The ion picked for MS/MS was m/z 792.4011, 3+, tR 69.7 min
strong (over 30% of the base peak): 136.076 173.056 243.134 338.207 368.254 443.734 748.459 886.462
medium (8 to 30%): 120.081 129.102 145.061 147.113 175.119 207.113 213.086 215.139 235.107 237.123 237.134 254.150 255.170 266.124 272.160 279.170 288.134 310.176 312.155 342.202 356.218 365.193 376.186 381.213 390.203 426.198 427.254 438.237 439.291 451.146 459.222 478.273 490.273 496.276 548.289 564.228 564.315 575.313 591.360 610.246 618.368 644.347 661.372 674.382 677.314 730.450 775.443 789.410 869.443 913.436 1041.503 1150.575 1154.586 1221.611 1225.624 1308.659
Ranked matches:
1. (+43.01)-EYDLIVHQLATYPDVNNSIK	confident
Formula: C106H163N27O35; Monoisotopic mass: 2374.1805 Da; Precursor error: +0.4 ppm; Matched intensity: 52%; Cleavages seen: 13 of 19; From protein: Vacuolar protein sorting-associated protein 26A (VPS26A, O75436); Species: Homo sapiens
Assigned peaks: 147.113 y(1), 575.313 y(5), 674.382 y(6), 789.410 y(7), 886.462 y(8), 443.734 y(8)(2+), 1150.575 y(10), 1221.611 y(11), 173.056 b(1), 451.146 b(3), 564.228 b(4), 677.314 b(5), 913.436 b(7), 1041.503 b(8), 1154.586 b(9), 1225.624 b(10), 129.102 y(1)-H2O, 869.443 y(8)-NH3, 1308.659 b(11)-H2O, 145.061 a(1), 213.086 internal-PD, 237.134 internal-VH, 266.124 internal-HQ, 312.155 internal-PDV, 342.202 internal-DLI, 365.193 internal-VHQ, 426.198 internal-PDVN, 136.076 Y immonium

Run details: Source organism: Homo sapiens. Recorded for this sample: clinical group: histologically normal; time: adult; material: CD4+ T cells; extract: basic reversed-phase peptide fractionation; method: basic reversed-phase fractionation, LTQ Orbitrap Elite; fraction: 21. The digestion used trypsin. Acquired with HCD fragmentation.